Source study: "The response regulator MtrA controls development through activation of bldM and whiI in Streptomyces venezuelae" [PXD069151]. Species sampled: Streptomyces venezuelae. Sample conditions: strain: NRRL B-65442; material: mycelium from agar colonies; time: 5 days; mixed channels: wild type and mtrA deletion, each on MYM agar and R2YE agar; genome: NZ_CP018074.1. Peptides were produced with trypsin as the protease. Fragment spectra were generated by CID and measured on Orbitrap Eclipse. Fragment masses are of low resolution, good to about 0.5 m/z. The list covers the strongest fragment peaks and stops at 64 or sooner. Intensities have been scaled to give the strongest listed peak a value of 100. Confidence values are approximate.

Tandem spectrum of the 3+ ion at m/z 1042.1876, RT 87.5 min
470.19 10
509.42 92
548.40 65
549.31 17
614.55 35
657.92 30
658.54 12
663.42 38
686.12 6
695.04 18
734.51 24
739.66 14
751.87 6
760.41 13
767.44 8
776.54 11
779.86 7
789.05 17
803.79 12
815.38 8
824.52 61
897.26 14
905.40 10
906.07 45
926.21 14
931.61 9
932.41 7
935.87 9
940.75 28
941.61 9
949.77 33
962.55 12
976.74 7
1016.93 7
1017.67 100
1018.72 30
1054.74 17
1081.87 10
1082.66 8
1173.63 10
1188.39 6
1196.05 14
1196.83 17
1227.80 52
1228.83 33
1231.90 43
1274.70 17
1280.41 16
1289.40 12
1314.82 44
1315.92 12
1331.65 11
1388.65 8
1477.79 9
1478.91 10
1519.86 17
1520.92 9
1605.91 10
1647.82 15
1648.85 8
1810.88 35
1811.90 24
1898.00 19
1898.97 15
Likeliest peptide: [+304.2071]-ALDGDEGPNTGGMGAYSPLPWADPK[+304.2071]
Est. probability: 99%
Modified residues: a TMTpro tag on the N-terminus and a TMTpro tag on K25; Elemental formula: C126[13C]14H212N30[15N]4O44S; Theoretical neutral mass: 3123.5468 Da; Mass error: -1.9 ppm; Backbone bonds with an ion: 16 of 24; Protein match: Phosphoribosylamine--glycine ligase (purD, A0A5P2CMX3); Organism: Streptomyces venezuelae; Measured neutral mass: 3123.541 Da
Interpreted peaks:
509.42 → y6 2+
548.40 → y2
549.31 → y2 isotope
614.55 → y8 2+
657.92 → y9 2+
663.42 → y3
686.12 → b12-H2O 2+
695.04 → b12 2+
734.51 → y4
739.66 → y10 2+
760.41 → b13 2+
776.54 → b5
779.86 → b14-H2O 2+
789.05 → b14 2+
803.79 → y12 2+
815.38 → b15-H2O 2+
824.52 → b15 2+
897.26 → b16-H2O 2+ or y14 2+
905.40 → b6
906.07 → b16 2+
926.21 → y15 2+
940.75 → b17-H2O 2+
949.77 → b17 2+
962.55 → b7
976.74 → y16 2+
1017.67 → y6
1018.72 → y6 isotope
1054.74 → b19 2+
1173.63 → b9
1196.05 → b21 2+
1227.80 → y8
1228.83 → y8 isotope
1231.90 → b22 2+
1274.70 → b10
1280.41 → b23-H2O 2+
1289.40 → b23 2+
1314.82 → y9
1315.92 → y9 isotope
1331.65 → b11
1388.65 → b12
1477.79 → y10
1478.91 → y10 isotope
1519.86 → b13
1520.92 → b13 isotope
1605.91 → y12
1647.82 → b15
1648.85 → b15 isotope
1810.88 → b16
1811.90 → b16 isotope
1898.00 → b17
1898.97 → b17 isotope